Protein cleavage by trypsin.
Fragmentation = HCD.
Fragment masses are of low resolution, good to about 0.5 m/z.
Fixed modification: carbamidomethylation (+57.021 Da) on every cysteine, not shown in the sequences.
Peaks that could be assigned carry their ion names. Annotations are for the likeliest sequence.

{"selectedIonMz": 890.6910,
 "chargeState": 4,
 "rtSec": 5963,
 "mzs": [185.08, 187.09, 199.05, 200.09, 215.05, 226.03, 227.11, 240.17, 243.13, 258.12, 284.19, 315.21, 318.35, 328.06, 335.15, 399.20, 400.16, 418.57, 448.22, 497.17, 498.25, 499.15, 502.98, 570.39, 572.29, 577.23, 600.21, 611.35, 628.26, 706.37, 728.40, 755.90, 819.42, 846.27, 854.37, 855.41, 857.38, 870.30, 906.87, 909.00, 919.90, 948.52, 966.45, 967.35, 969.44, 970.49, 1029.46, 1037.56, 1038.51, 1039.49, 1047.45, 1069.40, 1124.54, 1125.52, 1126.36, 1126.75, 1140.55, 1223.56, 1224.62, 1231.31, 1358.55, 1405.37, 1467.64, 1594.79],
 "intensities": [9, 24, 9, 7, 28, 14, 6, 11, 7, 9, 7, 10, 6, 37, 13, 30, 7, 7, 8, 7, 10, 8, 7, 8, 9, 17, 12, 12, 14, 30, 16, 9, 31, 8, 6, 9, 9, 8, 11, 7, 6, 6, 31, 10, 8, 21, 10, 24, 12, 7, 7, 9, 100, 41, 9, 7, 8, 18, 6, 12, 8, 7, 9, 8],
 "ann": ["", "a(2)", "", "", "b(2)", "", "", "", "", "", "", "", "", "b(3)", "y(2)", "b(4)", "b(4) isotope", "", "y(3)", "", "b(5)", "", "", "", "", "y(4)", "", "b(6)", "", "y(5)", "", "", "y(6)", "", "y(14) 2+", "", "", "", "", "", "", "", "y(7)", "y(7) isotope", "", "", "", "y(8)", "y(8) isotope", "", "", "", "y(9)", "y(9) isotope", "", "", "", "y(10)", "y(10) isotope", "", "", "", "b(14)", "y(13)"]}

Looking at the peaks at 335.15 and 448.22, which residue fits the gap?
For a gap of 113.07, the match is leucine or isoleucine (L/I), with residue mass 113.08.

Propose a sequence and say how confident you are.
DVLAVIEKPTGSEQPAGCLENQVSAFLEEICR
Posterior probability: 0.99

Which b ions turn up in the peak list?
b2, b3, b4, b5, b6 and b14.

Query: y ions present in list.
y2, y3, y4, y5, y6, y7, y8, y9, y10, y13 and y14.

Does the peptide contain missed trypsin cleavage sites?
No missed sites.

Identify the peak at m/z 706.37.
The signal at m/z 706.37 is annotated y(5): the last 5 residues (EEICR), charge 1+.